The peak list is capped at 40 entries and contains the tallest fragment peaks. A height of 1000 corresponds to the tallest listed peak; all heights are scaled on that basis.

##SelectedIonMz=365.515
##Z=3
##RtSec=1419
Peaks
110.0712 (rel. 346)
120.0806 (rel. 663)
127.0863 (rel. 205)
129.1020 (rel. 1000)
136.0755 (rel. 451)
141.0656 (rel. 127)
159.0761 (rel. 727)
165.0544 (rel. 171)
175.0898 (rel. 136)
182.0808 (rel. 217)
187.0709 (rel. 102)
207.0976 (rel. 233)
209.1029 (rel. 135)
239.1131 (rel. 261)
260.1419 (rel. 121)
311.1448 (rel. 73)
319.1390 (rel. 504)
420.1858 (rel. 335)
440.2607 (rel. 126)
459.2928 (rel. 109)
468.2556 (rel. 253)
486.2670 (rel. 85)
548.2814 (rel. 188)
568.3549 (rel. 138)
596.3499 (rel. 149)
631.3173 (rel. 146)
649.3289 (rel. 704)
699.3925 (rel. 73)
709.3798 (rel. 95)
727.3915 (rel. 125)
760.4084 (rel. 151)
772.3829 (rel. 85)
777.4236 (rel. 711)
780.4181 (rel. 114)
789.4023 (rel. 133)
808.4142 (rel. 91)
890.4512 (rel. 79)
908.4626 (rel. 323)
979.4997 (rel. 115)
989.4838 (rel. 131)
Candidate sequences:
1) DAMKTKTHY 0.99
Elemental formula: C47H75N13O15S
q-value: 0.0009
Order not shown by the fragments: none
Fragment matches:
110.0712: immonium H
136.0755: immonium Y
159.0761: a2
182.0808: y1
187.0709: b2
239.1131: internal TH
260.1419: internal MK
319.1390: y2
420.1858: y3
459.2928: internal KTKT
468.2556: internal TKTH
548.2814: y4
631.3173: y5-H2O
649.3289: y5
777.4236: y6
890.4512: y7-H2O
908.4626: y7
979.4997: y8

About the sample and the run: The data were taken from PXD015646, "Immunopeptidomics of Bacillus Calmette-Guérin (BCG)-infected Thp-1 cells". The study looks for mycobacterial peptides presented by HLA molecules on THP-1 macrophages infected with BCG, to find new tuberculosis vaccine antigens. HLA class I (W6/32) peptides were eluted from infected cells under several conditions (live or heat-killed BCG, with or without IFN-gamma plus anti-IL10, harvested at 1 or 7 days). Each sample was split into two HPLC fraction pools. Experimental condition: organism: Homo sapiens infected with Mycobacterium bovis BCG; strain: THP-1; material: macrophage-like cells (PMA-differentiated); treatment: infection with BCG-GFP; extract: HLA class I-bound peptides (W6/32 immunoprecipitation); fraction: pooled odd HPLC fractions. These are peptides measured without any protease digest. The spectra were recorded on Orbitrap Fusion Lumos.